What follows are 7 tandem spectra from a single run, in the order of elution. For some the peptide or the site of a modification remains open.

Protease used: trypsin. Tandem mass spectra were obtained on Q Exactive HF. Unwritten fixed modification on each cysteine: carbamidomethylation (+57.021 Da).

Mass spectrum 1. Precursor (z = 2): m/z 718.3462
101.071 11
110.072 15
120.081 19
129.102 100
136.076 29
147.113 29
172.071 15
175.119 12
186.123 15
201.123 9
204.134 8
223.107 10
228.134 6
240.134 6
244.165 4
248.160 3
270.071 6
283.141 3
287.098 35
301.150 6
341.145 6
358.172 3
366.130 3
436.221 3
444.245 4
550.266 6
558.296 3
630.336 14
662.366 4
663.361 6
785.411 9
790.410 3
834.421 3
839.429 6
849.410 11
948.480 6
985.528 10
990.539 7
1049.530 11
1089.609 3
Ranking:
1. GNDVTVEGINAAM[+15.9949]K at M+1 - 99%
What each peak is:
* 129.102 = y1-H2O
* 287.098 = b3
* 147.113 = y1
* 172.071 = b2
* 849.410 = y8
* 1049.530 = y10
* 985.528 = y10-CH4SO
* 785.411 = y8-CH4SO
* 550.266 = y5
* 948.480 = y9
* 270.071 = b3-NH3
* 436.221 = y4

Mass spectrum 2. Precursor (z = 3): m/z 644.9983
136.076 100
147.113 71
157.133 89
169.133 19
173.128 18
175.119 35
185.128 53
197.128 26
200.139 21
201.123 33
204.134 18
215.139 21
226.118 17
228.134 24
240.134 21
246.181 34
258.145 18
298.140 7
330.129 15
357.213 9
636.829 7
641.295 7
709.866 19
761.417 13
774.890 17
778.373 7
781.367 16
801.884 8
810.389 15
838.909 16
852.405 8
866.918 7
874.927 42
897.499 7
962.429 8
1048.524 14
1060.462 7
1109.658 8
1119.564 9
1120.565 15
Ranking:
1. ALAEEWIANKDDAEKTK at M+1 - 85%
What each peak is:
* 157.133 = a2
* 147.113 = y1
* 185.128 = b2
* 709.866 = y12^2
* 838.909 = y14^2
* 1120.565 = y10 iso1
* 330.129 = int. AEE
* 1048.524 = y9
* 1119.564 = y10

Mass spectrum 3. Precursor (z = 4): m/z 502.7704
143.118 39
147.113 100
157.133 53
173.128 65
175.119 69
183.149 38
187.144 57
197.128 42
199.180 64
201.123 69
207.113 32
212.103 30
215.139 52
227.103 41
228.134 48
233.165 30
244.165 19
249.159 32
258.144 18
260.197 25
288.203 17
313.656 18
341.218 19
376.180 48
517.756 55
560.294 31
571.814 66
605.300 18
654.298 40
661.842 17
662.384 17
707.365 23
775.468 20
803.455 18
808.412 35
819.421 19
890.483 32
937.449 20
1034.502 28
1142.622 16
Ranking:
1. GAYHGPAPIPEEGKWVAVK at M+2 - 60%
What each peak is:
* 147.113 = y1
* 571.814 = y10^2
* 376.180 = b8^2
* 654.298 = b7
* 1142.622 = y10

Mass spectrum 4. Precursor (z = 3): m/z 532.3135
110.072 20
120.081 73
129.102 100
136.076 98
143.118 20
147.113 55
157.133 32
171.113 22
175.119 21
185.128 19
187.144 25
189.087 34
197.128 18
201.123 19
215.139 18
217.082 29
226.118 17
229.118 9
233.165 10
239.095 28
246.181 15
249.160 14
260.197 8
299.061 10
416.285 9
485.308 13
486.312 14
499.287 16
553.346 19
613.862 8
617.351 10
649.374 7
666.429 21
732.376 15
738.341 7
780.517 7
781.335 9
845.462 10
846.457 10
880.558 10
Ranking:
1. VPTATGSTTILHAVVK - 75%
What each peak is:
* 129.102 = y1-H2O
* 147.113 = y1
* 666.429 = y6
* 110.072 = immonium H
* 553.346 = y5
* 197.128 = b2
* 499.287 = y15^3
* 246.181 = y2
* 880.558 = y8
* 416.285 = y4
* 613.862 = y12^2
* 649.374 = y13^2

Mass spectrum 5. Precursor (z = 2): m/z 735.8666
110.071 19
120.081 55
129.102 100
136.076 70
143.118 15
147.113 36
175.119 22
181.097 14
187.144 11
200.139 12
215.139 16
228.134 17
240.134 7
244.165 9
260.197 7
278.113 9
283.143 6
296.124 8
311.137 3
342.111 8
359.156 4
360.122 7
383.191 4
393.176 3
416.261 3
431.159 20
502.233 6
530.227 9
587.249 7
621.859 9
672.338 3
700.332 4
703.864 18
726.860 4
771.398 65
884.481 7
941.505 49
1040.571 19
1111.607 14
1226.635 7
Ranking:
1. M[+15.9949]PN[+0.9840]AVGIPEEQLR - 99%
What each peak is:
* 771.398 = y6
* 941.505 = y8
* 175.119 = y1
* 431.159 = b4
* 1040.571 = y9
* 703.864 = precursor-CH4SO^2
* 228.134 = int. AVG
* 1111.607 = y10
* 181.097 = b2-CH4SO
* 530.227 = b5
* 296.124 = b3-CH4SO
* 342.111 = b3-H2O
* 884.481 = y7
* 587.249 = b6
* 1226.635 = y11
* 360.122 = b3
* 502.233 = a5
* 700.332 = b7
* 726.860 = precursor-H2O^2
* 383.191 = int. PN[+0.9840]AV
* 672.338 = a7
* 416.261 = y3

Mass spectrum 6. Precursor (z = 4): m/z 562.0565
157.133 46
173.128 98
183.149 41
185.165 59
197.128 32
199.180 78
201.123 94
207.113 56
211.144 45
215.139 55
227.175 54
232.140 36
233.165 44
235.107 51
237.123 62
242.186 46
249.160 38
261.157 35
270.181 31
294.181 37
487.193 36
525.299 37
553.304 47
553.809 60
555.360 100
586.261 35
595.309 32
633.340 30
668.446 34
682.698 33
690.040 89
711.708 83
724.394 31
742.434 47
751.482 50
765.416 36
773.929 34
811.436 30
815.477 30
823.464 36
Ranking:
1. ISMDHVINNLGPHM[+15.9949]LPLIGR at M+2 - 90%
What each peak is:
* 555.360 = y5
* 173.128 = a2
* 201.123 = b2
* 553.809 = y10^2
* 751.482 = y7-CH4SO
* 525.299 = y9^2
* 232.140 = y2
* 668.446 = y6
* 724.394 = y13^2
* 815.477 = y7

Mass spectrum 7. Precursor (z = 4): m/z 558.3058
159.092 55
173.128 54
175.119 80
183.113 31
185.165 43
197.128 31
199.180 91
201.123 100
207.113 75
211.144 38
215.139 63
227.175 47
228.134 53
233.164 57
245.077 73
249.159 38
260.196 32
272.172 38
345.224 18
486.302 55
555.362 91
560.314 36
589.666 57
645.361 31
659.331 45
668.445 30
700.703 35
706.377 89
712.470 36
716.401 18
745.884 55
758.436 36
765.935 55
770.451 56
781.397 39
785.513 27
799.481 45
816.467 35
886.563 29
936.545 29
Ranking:
1. ISMDHVINNLGPHMLPLIGR at M+3 - 90%
What each peak is:
* 201.123 = b2
* 555.362 = y5
* 175.119 = y1
* 173.128 = a2
* 799.481 = y7
* 183.113 = b2-H2O
* 668.445 = y6
* 936.545 = y8
* 345.224 = y3
* 716.401 = y13^2